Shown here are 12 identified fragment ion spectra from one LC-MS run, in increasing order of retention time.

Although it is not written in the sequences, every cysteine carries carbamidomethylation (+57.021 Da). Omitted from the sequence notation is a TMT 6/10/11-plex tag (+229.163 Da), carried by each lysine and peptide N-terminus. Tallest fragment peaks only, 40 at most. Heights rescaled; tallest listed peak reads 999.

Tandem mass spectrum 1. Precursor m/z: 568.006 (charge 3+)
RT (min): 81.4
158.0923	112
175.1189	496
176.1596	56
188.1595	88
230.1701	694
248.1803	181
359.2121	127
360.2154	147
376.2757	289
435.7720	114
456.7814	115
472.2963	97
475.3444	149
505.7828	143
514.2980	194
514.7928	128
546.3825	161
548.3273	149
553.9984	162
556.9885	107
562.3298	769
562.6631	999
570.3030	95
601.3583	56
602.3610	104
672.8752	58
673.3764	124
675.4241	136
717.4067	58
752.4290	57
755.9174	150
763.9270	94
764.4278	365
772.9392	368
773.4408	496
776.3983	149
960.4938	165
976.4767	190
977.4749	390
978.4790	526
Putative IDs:
1. IRQERDEAVK, probability 99%
Elemental formula: C67[13C]8H130N20[15N]2O22; Bond coverage: 5 of 9; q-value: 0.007; Taxon: Homo sapiens
Assigned peaks:
562.6631,precursor-NH3³⁺ isotope
562.3298,precursor-NH3³⁺
230.1701,intact tag
376.2757,y1
514.2980,b6²⁺
546.3825,y3
475.3444,y2
505.7828,b6-NH3²⁺
675.4241,y4
456.7814,b5²⁺
570.3030,b7-NH3²⁺

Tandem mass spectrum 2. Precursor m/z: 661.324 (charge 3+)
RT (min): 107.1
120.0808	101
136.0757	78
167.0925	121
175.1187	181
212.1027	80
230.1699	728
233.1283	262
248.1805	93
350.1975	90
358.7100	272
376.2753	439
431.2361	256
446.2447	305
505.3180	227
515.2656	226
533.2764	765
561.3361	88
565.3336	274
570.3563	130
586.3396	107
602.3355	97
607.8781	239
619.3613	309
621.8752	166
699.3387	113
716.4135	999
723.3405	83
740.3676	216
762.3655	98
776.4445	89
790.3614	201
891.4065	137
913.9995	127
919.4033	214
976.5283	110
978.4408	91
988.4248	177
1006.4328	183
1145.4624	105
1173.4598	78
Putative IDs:
1. SESPCESPYPNEK, probability 99%
Elemental formula: C79[13C]8H134N18[15N]2O30S; Bond coverage: 9 of 12; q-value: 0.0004; Taxon: Homo sapiens
Assigned peaks:
716.4135,y4
533.2764,b3
230.1699,intact tag
376.2753,y1
619.3613,y3
446.2447,b2
358.7100,y4²⁺
431.2361,y5-H2O²⁺
505.3180,y2
515.2656,b3-H2O
919.4033,b6
790.3614,b5
1006.4328,b7
988.4248,b7-H2O
891.4065,a6
976.5283,y6
762.3655,a5
602.3355,y3-NH3
978.4408,a7
350.1975,y4-NH3²⁺
212.1027,internal PN
136.0757,imm. Y

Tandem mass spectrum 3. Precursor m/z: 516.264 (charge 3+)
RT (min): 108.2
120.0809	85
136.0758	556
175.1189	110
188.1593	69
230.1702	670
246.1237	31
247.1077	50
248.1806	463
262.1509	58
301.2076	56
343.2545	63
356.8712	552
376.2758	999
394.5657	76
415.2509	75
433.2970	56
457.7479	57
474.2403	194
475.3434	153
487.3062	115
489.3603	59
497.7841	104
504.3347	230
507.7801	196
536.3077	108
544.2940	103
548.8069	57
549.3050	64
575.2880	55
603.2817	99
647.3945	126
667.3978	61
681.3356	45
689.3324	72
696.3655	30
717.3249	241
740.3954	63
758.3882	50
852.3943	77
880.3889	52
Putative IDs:
1. EDENYYQK, probability 99%
Elemental formula: C63[13C]8H105N13[15N]2O23; Bond coverage: 6 of 7; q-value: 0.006; Taxon: Homo sapiens
Assigned peaks:
376.2758,y1
230.1702,intact tag
136.0758,imm. Y
717.3249,b4
504.3347,y2
474.2403,b2
487.3062,y2-NH3
603.2817,b3
852.3943,a5
689.3324,a4
667.3978,y3
575.2880,a3
880.3889,b5

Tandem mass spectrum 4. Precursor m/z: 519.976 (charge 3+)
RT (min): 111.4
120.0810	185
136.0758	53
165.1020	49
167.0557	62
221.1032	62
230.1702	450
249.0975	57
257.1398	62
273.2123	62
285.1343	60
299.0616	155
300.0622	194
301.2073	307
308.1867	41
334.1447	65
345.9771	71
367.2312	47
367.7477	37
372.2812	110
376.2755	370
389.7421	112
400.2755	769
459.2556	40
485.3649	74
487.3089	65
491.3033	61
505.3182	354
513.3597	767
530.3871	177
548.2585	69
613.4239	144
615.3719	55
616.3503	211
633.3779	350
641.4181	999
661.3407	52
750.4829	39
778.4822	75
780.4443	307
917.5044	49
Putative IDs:
1. AVIQHFQEK, probability 99%
Elemental formula: C66[13C]8H118N16[15N]2O18; Bond coverage: 8 of 8; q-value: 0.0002; Taxon: Homo sapiens
Assigned peaks:
641.4181,b4
400.2755,b2
513.3597,b3
230.1702,intact tag
376.2755,y1
505.3182,y2
633.3779,y3
301.2073,b1
780.4443,y4
616.3503,y3-NH3
120.0810,imm. F
613.4239,a4
389.7421,b5²⁺
372.2812,a2
778.4822,b5
485.3649,a3
487.3089,y2-H2O
257.1398,internal HF-CO
273.2123,a1
285.1343,internal HF
615.3719,y3-H2O
917.5044,y5
308.1867,y3-H2O²⁺
459.2556,y5²⁺
750.4829,a5

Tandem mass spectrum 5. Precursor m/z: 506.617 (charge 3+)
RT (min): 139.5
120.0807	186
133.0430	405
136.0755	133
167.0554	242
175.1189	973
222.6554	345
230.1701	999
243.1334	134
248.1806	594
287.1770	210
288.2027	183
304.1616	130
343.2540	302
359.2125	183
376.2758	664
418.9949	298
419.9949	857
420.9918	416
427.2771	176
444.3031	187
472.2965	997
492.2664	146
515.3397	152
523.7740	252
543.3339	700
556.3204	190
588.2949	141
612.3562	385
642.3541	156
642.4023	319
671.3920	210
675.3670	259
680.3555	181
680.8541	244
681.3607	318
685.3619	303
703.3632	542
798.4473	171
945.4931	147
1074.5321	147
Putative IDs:
1. LEACLEELRR, probability 99%
Elemental formula: C61[13C]4H113N18[15N]O20S; Bond coverage: 7 of 9; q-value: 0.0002; Taxon: Homo sapiens
Assigned peaks:
230.1701,intact tag
472.2965,b2
175.1189,y1
543.3339,b3
703.3632,b4
133.0430,imm. C(cam)
222.6554,y3²⁺
343.2540,b1
675.3670,a4
523.7740,y8²⁺
287.1770,y4²⁺
556.3204,y4-NH3
444.3031,y3
427.2771,y3-NH3
515.3397,a3
1074.5321,b7
945.4931,b6
588.2949,y9²⁺
243.1334,internal LE

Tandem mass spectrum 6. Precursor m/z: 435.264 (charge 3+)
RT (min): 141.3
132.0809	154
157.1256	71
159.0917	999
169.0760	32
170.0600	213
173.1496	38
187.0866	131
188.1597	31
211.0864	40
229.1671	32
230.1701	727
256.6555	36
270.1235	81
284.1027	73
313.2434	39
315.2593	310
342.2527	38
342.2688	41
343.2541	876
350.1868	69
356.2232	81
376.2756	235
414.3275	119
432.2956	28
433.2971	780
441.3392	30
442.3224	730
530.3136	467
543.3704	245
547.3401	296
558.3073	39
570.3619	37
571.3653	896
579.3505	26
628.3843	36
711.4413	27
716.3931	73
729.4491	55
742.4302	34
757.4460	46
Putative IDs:
1. IVEWNGK, probability 99%
Elemental formula: C55[13C]8H100N12[15N]2O15; Bond coverage: 6 of 6; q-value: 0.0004; Taxon: Homo sapiens
Assigned peaks:
159.0917,imm. W
571.3653,b3
343.2541,b1
433.2971,y2
442.3224,b2
230.1701,intact tag
530.3136,y3-NH3
315.2593,a1
547.3401,y3
543.3704,a3
376.2756,y1
414.3275,a2
716.3931,y4-NH3
729.4491,a4
757.4460,b4

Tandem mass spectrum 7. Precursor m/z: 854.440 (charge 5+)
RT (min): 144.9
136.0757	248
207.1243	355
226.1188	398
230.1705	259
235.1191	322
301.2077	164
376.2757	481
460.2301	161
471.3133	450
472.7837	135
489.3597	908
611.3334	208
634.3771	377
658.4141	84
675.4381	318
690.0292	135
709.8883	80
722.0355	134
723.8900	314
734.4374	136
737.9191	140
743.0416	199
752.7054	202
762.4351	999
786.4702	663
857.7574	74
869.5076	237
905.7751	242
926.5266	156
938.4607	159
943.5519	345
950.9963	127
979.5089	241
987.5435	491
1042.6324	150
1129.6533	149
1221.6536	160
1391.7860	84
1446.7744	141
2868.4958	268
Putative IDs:
1. AAVYQPQPHPQPPPYGHCVTDSGVVYSVGM(ox)QWLK, probability 90%
Elemental formula: C189[13C]8H293N47[15N]2O53S2; Bond coverage: 13 of 33; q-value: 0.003; Taxon: Homo sapiens
Assigned peaks:
762.4351,b5
489.3597,y2
786.4702,y4-NH3
987.5435,b7
376.2757,y1
471.3133,b3
226.1188,internal QP
634.3771,b4
207.1243,internal PH-CO
943.5519,y6-CH4SO
235.1191,internal PH
675.4381,y3
723.8900,b11²⁺
230.1705,intact tag
136.0757,imm. Y
979.5089,b16²⁺
611.3334,b9²⁺
301.2077,b1
460.2301,internal PQPH
1221.6536,b9
938.4607,b24³⁺
1129.6533,y8-CH4SO
1446.7744,b11
734.4374,a5
950.9963,b15²⁺
658.4141,y3-NH3
1391.7860,y10-CH4SO

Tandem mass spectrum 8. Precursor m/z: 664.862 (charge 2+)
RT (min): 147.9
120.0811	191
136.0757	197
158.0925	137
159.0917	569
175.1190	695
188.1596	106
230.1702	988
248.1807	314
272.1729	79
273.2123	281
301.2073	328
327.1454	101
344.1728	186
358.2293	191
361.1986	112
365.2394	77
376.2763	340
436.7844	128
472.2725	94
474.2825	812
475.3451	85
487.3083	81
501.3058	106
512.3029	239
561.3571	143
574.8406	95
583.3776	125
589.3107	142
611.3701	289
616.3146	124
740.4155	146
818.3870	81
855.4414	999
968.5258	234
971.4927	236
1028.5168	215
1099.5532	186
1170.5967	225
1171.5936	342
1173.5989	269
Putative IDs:
1. AGPGVEDLWR, probability 99%
Elemental formula: C57[13C]4H94N15[15N]O17; Bond coverage: 8 of 9; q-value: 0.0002; Taxon: Homo sapiens
Assigned peaks:
855.4414,b7
230.1702,intact tag
474.2825,y3
175.1190,y1
159.0917,imm. W
301.2073,b1
611.3701,b5
273.2123,a1
512.3029,b4
971.4927,y8
968.5258,b8
1028.5168,y9
358.2293,b2
344.1728,y2-NH3
740.4155,b6
589.3107,y4
158.0925,y1-NH3
583.3776,a5
361.1986,y2

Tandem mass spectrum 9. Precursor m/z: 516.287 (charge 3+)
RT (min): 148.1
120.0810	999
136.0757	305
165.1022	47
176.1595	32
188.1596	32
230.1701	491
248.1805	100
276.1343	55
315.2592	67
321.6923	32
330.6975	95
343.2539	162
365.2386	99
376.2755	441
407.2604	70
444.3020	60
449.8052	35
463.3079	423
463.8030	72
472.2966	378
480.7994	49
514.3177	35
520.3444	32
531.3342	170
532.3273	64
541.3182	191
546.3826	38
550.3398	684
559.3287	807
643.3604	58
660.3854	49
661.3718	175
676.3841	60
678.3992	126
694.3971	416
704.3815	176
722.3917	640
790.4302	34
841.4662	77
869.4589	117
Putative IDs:
1. LESYFQSSK, probability 99%
Elemental formula: C65[13C]8H113N13[15N]2O21; Bond coverage: 8 of 8; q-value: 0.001; Taxon: Homo sapiens
Assigned peaks:
120.0810,imm. F
559.3287,b3
550.3398,y3
722.3917,b4
230.1701,intact tag
376.2755,y1
463.3079,y2
694.3971,a4
472.2966,b2
136.0757,imm. Y
541.3182,b3-H2O
704.3815,b4-H2O
661.3718,y4-NH3
531.3342,a3
343.2539,b1
678.3992,y4
869.4589,b5
330.6975,y4-H2O²⁺
841.4662,a5
315.2592,a1
532.3273,y3-H2O
444.3020,a2
276.1343,internal FQ
660.3854,y4-H2O

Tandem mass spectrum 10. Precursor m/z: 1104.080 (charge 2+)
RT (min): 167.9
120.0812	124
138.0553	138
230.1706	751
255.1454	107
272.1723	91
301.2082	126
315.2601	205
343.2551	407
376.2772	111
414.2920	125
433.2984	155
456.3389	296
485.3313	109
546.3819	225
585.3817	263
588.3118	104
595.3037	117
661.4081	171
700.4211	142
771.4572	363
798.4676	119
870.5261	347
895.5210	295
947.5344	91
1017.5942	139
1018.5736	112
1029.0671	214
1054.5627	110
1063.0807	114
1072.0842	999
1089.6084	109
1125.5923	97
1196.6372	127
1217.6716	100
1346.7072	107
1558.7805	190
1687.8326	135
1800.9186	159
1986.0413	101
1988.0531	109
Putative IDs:
1. LLEM(ox)EEQAAFLVGSATPR, probability 99%
Elemental formula: C94[13C]4H160N23[15N]O31S; Bond coverage: 10 of 17; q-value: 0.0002; Taxon: Homo sapiens
Assigned peaks:
1072.0842,precursor-CH4SO²⁺
230.1706,intact tag
343.2551,b1
456.3389,b2
585.3817,b3
315.2601,a1
1558.7805,y15-CH4SO
1800.9186,y17-CH4SO
1687.8326,y16-CH4SO
1196.6372,b9-CH4SO
120.0812,imm. F
1018.5736,y10
1054.5627,b7-CH4SO
1089.6084,y11
255.1454,y2-NH3
1346.7072,y13
588.3118,y6
1217.6716,y12
947.5344,y9
272.1723,y2

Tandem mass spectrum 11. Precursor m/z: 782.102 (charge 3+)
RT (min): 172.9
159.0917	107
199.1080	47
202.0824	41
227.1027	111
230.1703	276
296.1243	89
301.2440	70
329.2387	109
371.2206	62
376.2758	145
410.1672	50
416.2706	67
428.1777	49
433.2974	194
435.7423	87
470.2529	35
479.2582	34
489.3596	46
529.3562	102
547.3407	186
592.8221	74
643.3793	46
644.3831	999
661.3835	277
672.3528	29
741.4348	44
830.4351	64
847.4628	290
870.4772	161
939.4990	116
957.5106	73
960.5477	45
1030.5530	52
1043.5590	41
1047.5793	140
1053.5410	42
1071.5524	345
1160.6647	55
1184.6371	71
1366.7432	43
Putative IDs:
1. VSIDPESNIISIWNNGK, probability 99%
Elemental formula: C99[13C]8H172N24[15N]2O32; Bond coverage: 16 of 16; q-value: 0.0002; Taxon: Homo sapiens
Assigned peaks:
644.3831,b4
1071.5524,b8
847.4628,y5
661.3835,y4
230.1703,intact tag
433.2974,y2
547.3407,y3
870.4772,b6
376.2758,y1
1047.5793,y7
939.4990,b7-H2O
227.1027,internal PE
329.2387,b1
159.0917,imm. W
529.3562,b3
957.5106,b7
1184.6371,b9
301.2440,a1
416.2706,b2
830.4351,y5-NH3
1160.6647,y8
1030.5530,y7-NH3
428.1777,internal PESN
199.1080,internal PE-CO
960.5477,y6
741.4348,b5
1366.7432,b11-H2O
1053.5410,b8-H2O
1043.5590,a8
202.0824,internal SN

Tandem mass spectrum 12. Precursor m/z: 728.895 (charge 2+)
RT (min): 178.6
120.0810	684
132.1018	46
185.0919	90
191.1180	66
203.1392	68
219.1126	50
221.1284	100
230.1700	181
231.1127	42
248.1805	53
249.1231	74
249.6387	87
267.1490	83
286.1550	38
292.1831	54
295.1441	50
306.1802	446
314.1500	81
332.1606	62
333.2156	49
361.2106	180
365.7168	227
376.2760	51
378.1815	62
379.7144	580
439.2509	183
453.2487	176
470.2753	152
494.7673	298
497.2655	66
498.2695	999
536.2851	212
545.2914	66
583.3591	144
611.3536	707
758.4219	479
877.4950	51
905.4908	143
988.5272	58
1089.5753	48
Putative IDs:
1. MHIFFTTFAL, probability 99%
Elemental formula: C69[13C]4H106N13[15N]O15S; Bond coverage: 7 of 9; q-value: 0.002; Taxon: Homo sapiens
Assigned peaks:
498.2695,b2
611.3536,b3
120.0810,imm. F
758.4219,b4
494.7673,b6-H2O²⁺
230.1700,intact tag
361.2106,b1
453.2487,b5²⁺
470.2753,a2
583.3591,a3
905.4908,b5
221.1284,internal FT-CO
267.1490,internal FF-CO
249.1231,internal FT
203.1392,y2
191.1180,internal FA-CO
545.2914,b7-H2O²⁺
988.5272,b6-H2O
877.4950,a5
219.1126,internal FA
295.1441,internal FF
333.2156,a1
1089.5753,b7-H2O
132.1018,y1
231.1127,internal FT-H2O

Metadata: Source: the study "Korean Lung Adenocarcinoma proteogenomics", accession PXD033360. The sample originates from Homo sapiens. Sample conditions: material: lung tissue; clinical group: never-smoker lung adenocarcinoma without EGFR or ALK alteration; extract: tryptic peptides, high-pH reversed-phase fraction, global proteome; fraction: 13. Cleavage enzyme: trypsin. Fragmentation was carried out by HCD, with Q Exactive as the instrument.